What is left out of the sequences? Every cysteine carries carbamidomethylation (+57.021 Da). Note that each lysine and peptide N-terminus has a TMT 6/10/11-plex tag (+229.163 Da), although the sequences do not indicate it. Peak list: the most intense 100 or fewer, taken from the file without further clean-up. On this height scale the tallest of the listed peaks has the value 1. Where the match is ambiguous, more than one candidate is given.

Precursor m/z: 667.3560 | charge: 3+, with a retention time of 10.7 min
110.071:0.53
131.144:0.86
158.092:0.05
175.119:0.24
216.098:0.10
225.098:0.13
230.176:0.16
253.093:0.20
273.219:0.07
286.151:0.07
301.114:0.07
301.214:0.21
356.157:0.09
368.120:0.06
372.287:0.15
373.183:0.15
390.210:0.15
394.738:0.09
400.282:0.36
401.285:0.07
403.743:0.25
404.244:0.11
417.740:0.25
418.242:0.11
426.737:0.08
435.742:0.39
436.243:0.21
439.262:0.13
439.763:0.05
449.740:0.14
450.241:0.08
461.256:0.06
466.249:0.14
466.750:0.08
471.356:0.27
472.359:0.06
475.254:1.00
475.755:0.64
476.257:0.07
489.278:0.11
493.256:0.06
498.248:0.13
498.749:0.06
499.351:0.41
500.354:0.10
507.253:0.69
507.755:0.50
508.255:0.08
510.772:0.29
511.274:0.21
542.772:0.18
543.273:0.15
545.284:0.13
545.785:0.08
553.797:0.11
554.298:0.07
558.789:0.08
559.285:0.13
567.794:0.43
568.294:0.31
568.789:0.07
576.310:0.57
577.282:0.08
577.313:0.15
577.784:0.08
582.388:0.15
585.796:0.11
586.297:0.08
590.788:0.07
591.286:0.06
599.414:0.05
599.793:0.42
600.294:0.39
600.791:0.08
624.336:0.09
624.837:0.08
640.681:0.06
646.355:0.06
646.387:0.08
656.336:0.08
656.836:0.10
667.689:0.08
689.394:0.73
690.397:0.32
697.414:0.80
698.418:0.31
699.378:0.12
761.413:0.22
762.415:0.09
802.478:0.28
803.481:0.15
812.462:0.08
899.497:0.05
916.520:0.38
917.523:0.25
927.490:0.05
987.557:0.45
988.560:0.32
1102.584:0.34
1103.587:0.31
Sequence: AVVM[Oxidation]DHDANIISVSQR 99%
Mods: oxidation on M4 | Chemical formula: C81[13C]4H143N24[15N]O28S | Monoisotopic mass: 1999.0360 Da | Error: +5.1 ppm | Backbone bonds with an ion: 10 of 15 | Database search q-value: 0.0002 | Measured neutral mass: 1999.046 Da
Labelled peaks: 131.144 (reporter) | 689.394 (y6) | 507.253 (b7++) | 576.310 (y5) | 110.071 (imm H) | 507.755 (b7++ M+1) | 987.557 (y9) | 599.793 (b9++) | 600.294 (b9++ M+1) | 916.520 (y8) | 1102.584 (y10) | 988.560 (y9 M+1) | 690.397 (y6 M+1) | 1103.587 (y10 M+1) | 802.478 (y7) | 917.523 (y8 M+1) | 175.119 (y1) | 761.413 (b5) | 253.093 (int DH) | 542.772 (b8++) | 373.183 (y3-NH3) | 577.313 (y5 M+1) | 390.210 (y3) | 803.481 (y7 M+1) | 543.273 (b8++ M+1) | 449.740 (b6++) | 225.098 (int DH-CO) | 498.248 (b7-H2O++) | 559.285 (y5-NH3) | 489.278 (y4) | 216.098 (int SQ) | 656.836 (b10++ M+1) | 762.415 (b5 M+1) | 656.336 (b10++) | 600.791 (b9++ M+2) | 450.241 (b6++ M+1) | 508.255 (b7++ M+2) | 286.151 (y2-NH3) | 590.788 (b9-H2O++) | 301.114 (int DAN) | 368.120 (int DHD) | 591.286 (b9-H2O++ M+1) | 498.749 (b7-H2O++ M+1) | 158.092 (y1-NH3) | 899.497 (y8-NH3)

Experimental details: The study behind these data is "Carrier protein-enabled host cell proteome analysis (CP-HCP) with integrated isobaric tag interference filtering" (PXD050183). organism=Escherichia coli. Experimental condition: strain: DH5-alpha; material: cell lysate digest; medium: LB broth. The proteins had been digested by trypsin. Precursors were fragmented using HCD; instrument: Orbitrap Fusion.